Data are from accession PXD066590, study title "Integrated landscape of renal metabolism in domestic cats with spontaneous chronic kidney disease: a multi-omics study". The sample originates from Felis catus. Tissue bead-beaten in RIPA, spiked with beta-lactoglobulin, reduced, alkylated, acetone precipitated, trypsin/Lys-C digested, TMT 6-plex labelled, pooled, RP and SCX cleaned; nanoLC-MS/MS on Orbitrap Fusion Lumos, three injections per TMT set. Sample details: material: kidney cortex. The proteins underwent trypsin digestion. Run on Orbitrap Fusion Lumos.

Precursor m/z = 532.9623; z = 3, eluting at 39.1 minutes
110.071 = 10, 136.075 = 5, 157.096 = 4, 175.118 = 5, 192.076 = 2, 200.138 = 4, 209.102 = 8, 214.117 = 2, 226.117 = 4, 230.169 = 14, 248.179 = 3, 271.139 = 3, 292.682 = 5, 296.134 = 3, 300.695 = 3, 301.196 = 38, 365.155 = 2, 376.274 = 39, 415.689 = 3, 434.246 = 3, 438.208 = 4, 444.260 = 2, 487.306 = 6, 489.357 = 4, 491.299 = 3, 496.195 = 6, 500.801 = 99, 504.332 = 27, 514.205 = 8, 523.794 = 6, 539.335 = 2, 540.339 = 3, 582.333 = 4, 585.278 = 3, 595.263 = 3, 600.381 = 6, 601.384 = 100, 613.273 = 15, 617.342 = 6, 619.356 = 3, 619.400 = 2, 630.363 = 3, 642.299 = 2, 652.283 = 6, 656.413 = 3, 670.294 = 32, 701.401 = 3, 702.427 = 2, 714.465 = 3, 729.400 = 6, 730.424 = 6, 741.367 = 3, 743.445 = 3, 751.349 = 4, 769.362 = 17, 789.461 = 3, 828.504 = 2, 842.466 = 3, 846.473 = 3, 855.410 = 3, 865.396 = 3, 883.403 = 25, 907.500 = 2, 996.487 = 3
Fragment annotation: 110.071 is imm H; 157.096 is int. VG; 209.102 is b(2); 214.117 is int. VN; 226.117 is int. PQ; 230.169 is cleaved tag; 271.139 is int. GVN; 292.682 is y(3)-NH3^2+; 296.134 is b(3); 301.196 is y(3)^2+; 365.155 is b(4)-H2O; 376.274 is y(1); 487.306 is y(2)-NH3; 496.195 is b(5)-H2O; 504.332 is y(2); 514.205 is b(5); 585.278 is a(6); 595.263 is b(6)-H2O; 601.384 is y(3); 613.273 is b(6); 642.299 is a(7); 652.283 is b(7)-H2O; 670.294 is b(7); 714.465 is y(4); 741.367 is a(8); 751.349 is b(8)-H2O; 769.362 is b(8); 828.504 is y(5); 855.410 is a(9); 865.396 is b(9)-H2O; 883.403 is b(9); 996.487 is b(10)
Candidates, best first:
#1 AHSSMVGVNLPQK(tmt) [secure, 99%]
Formula: C66[13C]4H118N19[15N]O20S
Precursor error: -0.4 ppm
Share of listed intensity explained: 66%
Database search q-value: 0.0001